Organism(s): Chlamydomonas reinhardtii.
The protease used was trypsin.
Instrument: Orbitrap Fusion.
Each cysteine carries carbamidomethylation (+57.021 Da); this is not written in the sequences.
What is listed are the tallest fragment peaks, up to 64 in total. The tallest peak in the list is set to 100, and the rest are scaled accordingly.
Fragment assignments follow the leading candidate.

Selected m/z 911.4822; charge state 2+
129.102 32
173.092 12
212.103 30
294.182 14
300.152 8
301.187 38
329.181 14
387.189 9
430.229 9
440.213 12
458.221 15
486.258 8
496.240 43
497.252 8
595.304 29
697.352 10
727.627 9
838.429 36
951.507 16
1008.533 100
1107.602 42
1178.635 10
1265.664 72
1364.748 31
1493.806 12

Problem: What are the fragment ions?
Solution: 294.182: y2; 496.240: y4; 595.304: y5; 838.429: y8; 951.507: y9; 1008.533: y10; 1107.602: y11; 1178.635: y12; 1265.664: y13; 1364.748: y14; 1493.806: y15; 173.092: b2; 329.181: b4; 458.221: b5; 129.102: y1-H2O; 212.103: b3-H2O; 440.213: b5-H2O; 697.352: b8-H2O; 301.187: a4; 430.229: a5; 387.189: internal-TGVE

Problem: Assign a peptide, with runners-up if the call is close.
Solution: ATGVEVSAVGLGSVVSDFK
Est. probability: 99%
Runners-up: nothing close

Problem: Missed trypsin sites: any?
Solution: No site was missed.